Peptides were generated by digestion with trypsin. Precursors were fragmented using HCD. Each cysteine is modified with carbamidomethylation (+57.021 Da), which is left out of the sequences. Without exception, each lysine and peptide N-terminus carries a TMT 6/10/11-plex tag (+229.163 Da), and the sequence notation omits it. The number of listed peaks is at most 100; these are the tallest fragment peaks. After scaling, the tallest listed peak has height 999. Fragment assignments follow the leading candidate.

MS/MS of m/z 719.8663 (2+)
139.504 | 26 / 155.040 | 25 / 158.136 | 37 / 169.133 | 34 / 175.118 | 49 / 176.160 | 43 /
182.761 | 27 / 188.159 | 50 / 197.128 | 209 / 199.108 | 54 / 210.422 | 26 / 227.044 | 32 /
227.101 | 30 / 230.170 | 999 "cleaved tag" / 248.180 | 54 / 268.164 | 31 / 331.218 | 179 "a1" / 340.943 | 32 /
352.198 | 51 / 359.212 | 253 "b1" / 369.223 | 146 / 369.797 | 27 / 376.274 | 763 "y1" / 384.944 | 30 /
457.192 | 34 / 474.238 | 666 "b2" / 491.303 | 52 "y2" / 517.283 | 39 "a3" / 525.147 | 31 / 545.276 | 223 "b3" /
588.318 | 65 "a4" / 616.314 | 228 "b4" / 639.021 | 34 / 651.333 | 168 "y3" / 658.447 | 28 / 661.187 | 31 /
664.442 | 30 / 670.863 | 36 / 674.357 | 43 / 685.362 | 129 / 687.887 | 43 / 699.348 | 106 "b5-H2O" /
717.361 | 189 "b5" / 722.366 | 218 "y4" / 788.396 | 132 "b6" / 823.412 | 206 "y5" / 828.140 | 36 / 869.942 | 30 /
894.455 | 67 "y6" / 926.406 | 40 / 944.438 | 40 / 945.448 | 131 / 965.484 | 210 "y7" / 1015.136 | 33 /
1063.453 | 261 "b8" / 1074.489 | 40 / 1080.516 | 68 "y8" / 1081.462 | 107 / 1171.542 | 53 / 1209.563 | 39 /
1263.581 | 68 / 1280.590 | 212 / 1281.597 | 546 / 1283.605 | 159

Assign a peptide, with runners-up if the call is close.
{"EDAATACDK": "99%"}

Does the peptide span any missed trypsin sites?
No.

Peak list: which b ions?
b1, b2, b3, b4, b5, b6 and b8.

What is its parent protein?
Putative nucleic acid binding protein (Nab1, Q8GV23), residues 220 to 228.